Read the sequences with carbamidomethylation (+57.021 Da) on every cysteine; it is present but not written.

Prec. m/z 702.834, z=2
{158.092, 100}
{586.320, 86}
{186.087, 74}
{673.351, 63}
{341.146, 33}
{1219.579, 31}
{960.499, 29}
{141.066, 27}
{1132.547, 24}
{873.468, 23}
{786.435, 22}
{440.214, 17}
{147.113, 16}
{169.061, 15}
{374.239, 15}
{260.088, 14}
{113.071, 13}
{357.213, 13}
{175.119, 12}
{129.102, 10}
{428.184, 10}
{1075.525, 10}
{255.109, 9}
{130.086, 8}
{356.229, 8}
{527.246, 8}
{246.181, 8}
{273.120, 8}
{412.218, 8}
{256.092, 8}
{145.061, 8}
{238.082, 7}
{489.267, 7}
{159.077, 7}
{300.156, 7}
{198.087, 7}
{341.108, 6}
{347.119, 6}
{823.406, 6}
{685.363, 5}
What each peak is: y1-H2O (129.102); y1-NH3 (130.086); internal-AS-H2O (141.066); internal-SG (145.061); y1 (147.113); a2 (158.092); internal-AS (159.077); b2-NH3 (169.061); b2 (186.087); y2 (246.181); b3-H2O (255.109); b3-NH3 (256.092); internal-SGD (260.088); b3 (273.120); internal-PDQ (341.146); internal-SGDS (347.119); y3-H2O (356.229); y3-NH3 (357.213); y3 (374.239); internal-PDQV (440.214); y4 (489.267); y5 (586.320); y6 (673.351); y7 (786.435); y8 (873.468); y9 (960.499); y10 (1075.525); y11 (1132.547); y12 (1219.579)
Plausible peptides:
1. NASGDSSLSPDQVK, probability 0.99
Modified residues: none | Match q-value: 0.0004 | Measured neutral mass: 1403.653 Da | Order taken from the database: N1-A2

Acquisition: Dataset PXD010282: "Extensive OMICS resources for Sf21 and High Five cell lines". Organisms in this study: Spodoptera frugiperda and Trichoplusia ni. Experimental condition: strain: Sf21; material: cells; extract: tryptic peptides, high pH reversed-phase prefractionated; method: MaxQuant Andromeda peak list, HCD FTMS. Digestion enzyme: trypsin. Fragment peaks have been charge-reduced to 1+ wherever their charge could be determined.